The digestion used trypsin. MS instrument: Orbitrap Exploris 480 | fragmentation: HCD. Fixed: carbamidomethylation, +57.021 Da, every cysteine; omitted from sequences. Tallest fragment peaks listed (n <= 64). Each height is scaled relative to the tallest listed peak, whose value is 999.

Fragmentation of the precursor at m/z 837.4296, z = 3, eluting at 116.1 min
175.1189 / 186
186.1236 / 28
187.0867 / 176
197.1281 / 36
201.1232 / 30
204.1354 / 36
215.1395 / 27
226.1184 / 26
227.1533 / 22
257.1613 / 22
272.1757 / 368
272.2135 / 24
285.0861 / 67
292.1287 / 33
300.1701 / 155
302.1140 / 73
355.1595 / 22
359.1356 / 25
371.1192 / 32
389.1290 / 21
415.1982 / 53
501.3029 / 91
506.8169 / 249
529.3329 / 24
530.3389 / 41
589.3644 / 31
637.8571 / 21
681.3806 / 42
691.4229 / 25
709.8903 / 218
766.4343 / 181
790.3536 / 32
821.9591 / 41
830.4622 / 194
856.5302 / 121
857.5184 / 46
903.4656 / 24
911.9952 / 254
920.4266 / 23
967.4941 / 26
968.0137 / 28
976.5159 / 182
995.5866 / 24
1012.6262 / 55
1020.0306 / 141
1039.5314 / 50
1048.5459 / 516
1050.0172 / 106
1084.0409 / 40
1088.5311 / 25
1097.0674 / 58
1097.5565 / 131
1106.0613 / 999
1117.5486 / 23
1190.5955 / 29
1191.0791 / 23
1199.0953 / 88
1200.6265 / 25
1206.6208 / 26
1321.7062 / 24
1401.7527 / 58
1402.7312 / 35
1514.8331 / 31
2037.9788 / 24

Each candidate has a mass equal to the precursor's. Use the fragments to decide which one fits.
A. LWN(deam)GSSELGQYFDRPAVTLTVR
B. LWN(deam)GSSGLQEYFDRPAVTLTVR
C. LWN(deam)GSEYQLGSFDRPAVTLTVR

C: LWN(deam)GSEYQLGSFDRPAVTLTVR.

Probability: 99%
Interpreted peaks:
175.1189	y1
197.1281	internal TL-H2O
201.1232	internal VT
215.1395	internal TL
257.1613	y2-NH3
272.1757	a2
292.1287	internal YQ
300.1701	b2
302.1140	internal WN(deam)
359.1356	internal WN(deam)G
389.1290	internal N(deam)GSE
415.1982	b3
506.8169	y9 2+
589.3644	y5
681.3806	y12 2+
709.8903	y13 2+
766.4343	y14 2+
830.4622	y15 2+
856.5302	y8
911.9952	y16 2+
976.5159	y17 2+
1012.6262	y9
1020.0306	y18 2+
1039.5314	y19-H2O 2+
1048.5459	y19 2+
1106.0613	y20 2+
1199.0953	y21 2+
1401.7527	y13-NH3
1514.8331	y14-NH3